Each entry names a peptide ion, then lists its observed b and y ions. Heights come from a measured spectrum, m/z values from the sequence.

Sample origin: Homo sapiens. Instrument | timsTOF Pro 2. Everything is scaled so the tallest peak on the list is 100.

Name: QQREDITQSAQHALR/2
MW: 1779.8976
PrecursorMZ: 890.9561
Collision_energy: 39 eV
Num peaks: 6
413.2256 14 b3
542.2681 29 b4
657.2951 100 b5
1124.6171 26 y10
1157.5546 45 b10
1239.6440 14 y11

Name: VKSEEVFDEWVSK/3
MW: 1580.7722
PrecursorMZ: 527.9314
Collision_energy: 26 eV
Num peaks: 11
333.2133 23 y3
444.2453 13 b4
455.7189 13 y7(2+)
519.2925 11 y4
573.2878 100 b5
648.3351 43 y5
672.3563 40 b6
763.3621 51 y6
819.4247 33 b7
910.4305 28 y7
1249.5735 38 b10

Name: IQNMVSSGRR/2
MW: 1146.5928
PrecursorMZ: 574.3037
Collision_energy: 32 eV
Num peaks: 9
242.1499 100 b2
356.1928 56 b3
475.2736 52 y4
487.2333 49 b4
562.3056 25 y5
661.3740 38 y6
792.4145 12 y7
906.4574 21 y8
973.4884 51 b9

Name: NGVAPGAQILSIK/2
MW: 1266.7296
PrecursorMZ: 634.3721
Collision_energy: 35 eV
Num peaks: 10
271.1401 100 b3
342.1772 62 b4
347.2289 29 y3
460.3130 37 y4
573.3970 73 y5
772.4927 47 y7
829.5142 13 y8
926.5670 71 y9
997.6041 65 y10
1121.6313 30 b12

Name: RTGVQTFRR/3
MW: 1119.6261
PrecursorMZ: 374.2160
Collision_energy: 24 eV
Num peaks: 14
258.1561 8 b2
315.1775 54 b3
331.2201 6 y2
354.2010 47 y5(2+)
414.2459 41 b4
432.2459 53 y7(2+)
473.7645 39 b8(2+)
482.7698 100 y8(2+)
542.3045 53 b5
579.3362 19 y4
643.3522 34 b6
790.4206 6 b7
863.4846 17 y7
964.5323 24 y8

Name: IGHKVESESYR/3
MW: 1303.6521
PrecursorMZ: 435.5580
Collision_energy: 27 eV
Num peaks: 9
338.1823 49 y2
425.2143 26 y3
499.2511 38 y8(2+)
554.2569 40 y4
596.2913 83 y10(2+)
641.2889 100 y5
770.3315 15 y6
869.4000 72 y7
997.4949 15 y8